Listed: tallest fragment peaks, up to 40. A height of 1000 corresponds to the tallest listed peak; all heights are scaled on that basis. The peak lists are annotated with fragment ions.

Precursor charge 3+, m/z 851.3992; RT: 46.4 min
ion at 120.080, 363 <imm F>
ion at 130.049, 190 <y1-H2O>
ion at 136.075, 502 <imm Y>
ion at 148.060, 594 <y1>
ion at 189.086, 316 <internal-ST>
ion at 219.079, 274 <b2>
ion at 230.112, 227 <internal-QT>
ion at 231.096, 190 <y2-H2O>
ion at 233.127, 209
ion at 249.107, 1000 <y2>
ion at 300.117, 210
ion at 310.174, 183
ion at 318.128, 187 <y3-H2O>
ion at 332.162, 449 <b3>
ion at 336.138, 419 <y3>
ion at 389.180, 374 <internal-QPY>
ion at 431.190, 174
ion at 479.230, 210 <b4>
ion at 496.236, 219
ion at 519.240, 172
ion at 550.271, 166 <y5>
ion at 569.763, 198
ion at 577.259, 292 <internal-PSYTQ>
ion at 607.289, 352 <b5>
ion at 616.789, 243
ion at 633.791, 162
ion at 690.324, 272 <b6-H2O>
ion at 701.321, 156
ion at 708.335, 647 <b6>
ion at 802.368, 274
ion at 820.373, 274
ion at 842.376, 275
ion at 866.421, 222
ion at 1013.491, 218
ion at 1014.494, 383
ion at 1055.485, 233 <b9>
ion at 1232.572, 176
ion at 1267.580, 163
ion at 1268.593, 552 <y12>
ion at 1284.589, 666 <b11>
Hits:
* M[Oxidation]ALFQTPSYTQPYQGSSVTLSTE, 0.99
Molecular formula: C112H170N26O40S
Share of listed intensity explained: 68%
Backbone bonds with an ion: 11 of 22
Protein: Uromodulin (UMOD, P07911)
Stretches of unproven order: M1-A2, P7-Y9, T10-Q11, P12-V18, T19-L20

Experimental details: Sample: Homo sapiens. The sample: material: urine. The fragmentation method was HCD.